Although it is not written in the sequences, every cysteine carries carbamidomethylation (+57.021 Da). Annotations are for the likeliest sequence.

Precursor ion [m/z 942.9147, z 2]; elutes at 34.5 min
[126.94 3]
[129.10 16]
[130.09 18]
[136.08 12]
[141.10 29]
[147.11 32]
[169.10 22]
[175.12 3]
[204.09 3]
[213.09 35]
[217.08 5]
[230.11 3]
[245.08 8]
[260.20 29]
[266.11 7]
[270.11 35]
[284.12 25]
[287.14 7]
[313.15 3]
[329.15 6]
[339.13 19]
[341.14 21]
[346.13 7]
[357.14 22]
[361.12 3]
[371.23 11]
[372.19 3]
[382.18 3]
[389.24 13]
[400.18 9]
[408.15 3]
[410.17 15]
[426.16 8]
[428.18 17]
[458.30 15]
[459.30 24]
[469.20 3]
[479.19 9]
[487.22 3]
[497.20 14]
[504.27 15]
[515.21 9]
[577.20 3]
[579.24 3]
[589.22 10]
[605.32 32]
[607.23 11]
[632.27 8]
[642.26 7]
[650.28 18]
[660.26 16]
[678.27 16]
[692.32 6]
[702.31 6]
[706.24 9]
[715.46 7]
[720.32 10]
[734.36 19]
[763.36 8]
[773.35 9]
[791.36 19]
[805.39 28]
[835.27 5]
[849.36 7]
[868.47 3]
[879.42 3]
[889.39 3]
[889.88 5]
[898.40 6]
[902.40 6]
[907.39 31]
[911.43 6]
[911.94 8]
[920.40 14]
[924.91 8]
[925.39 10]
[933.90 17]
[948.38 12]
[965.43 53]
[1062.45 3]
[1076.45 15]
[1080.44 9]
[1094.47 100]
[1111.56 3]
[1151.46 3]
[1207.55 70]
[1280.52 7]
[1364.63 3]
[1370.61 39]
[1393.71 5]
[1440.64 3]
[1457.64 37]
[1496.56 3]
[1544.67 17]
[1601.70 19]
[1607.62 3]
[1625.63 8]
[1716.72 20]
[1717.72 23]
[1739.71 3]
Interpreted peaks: {"y1 +K": 147.11, "y2 +I": 260.20, "y3 +E": 389.24, "y4 +D": 504.27, "y5 +T": 605.32, "y6 +E": 734.36, "y7 +A": 805.39, "y8 +C": 965.43, "y9 +E": 1094.47, "y10 +I": 1207.55, "y11 +Y": 1370.61, "y12 +S": 1457.64, "y13 +S": 1544.67, "y14 +G": 1601.70, "y15 +D": 1716.72, "y16++ +P": 907.39, "b2 +AP": 169.10, "b3 +D": 284.12, "b4 +G": 341.14, "b5 +S": 428.18, "b6 +S": 515.21, "b7 +Y": 678.27, "b8 +I": 791.36, "b9 +E": 920.40, "b10 +C": 1080.44, "b11 +A": 1151.46, "b12 +E": 1280.52, "b15 +TDE": 1625.63, "y1-H2O": 129.10, "y1-NH3": 130.09, "y9-H2O": 1076.45, "y12-H2O++": 720.32, "b3-H2O": 266.11, "b5-H2O": 410.17, "b6-H2O": 497.20, "b7-H2O": 660.26, "b8-H2O": 773.35, "b9-H2O": 902.40, "b15-H2O": 1607.62, "a2": 141.10, "a4": 313.15, "a5": 400.18, "a6": 487.22, "a7": 650.28, "a8": 763.36, "p-H2O++": 933.90, "int(PD)": 213.09, "int(TD)": 217.08, "int(DE)": 245.08, "int(PDG)": 270.11, "int(ETD)": 346.13, "int(PDGS)": 357.14, "int(ECA)": 361.12, "int(PDGSSY)": 607.23, "imm. Y": 136.08, "y15 isotope": 1717.72}
Top candidate: APDGSSYIECAETDEIK (confidence 0.99)
Formula: C78H121N19O33S | Calculated mass: 1883.8095 Da | Mass error: +2.8 ppm | Share of listed intensity explained: 80% | Cleavages seen: 16 of 16 | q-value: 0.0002 | Taxon: Stylophora pistillata | Measured neutral mass: 1883.815 Da | Order taken from the database: none

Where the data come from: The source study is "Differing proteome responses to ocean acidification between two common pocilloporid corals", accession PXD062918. Biological source: Stylophora pistillata. The sample: material: whole body tissue; treatment: seawater pCO2 ~940 ppm; time: 62 days; medium: seawater at 28 C; method: Q Exactive HF, label-free. Protease for the digest: trypsin. Peptides were fragmented with HCD.